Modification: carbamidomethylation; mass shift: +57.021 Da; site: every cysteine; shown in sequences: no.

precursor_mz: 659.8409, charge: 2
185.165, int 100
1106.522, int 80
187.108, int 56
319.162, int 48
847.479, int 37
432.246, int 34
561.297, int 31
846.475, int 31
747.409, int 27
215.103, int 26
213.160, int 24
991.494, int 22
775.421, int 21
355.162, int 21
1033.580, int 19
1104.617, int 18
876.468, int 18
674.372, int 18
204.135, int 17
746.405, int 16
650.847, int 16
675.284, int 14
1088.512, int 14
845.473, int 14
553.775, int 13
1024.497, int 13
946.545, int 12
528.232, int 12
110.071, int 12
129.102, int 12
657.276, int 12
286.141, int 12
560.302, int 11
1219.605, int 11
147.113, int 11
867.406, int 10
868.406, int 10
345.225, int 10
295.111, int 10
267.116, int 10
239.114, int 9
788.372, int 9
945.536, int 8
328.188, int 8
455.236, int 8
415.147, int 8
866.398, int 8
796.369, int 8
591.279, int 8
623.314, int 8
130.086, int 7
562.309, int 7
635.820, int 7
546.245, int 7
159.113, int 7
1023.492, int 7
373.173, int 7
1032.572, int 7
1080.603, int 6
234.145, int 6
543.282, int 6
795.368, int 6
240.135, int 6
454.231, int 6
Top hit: VLDDTTLEIN[Deamidated]GK [firm, 99%]
Mods: deamidation on N10
Precursor mass error: +0.7 ppm
Cleavages seen: 10 of 11
Protein's organism: Pisum sativum
Order taken from the database: L7-E8
Marked peaks: 147.113 -> y1, 204.135 -> y2, 319.162 -> y3, 432.246 -> y4, 674.372 -> y6, 775.421 -> y7, 876.468 -> y8, 991.494 -> y9, 1106.522 -> y10, 1219.605 -> y11, 213.160 -> b2, 328.188 -> b3, 129.102 -> y1-H2O, 130.086 -> y1-NH3, 187.108 -> y2-NH3, 543.282 -> y5-H2O, 1088.512 -> y10-H2O, 185.165 -> a2, 286.141 -> int IN[Deamidated]G

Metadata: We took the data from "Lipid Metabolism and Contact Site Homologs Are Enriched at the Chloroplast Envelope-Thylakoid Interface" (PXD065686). The sample was prepared from Lathyrus oleraceus. Sample conditions: material: chloroplast membrane fraction; extract: sucrose gradient membrane fraction, in-gel tryptic digest. Digestion was done with trypsin. Run on Orbitrap Eclipse.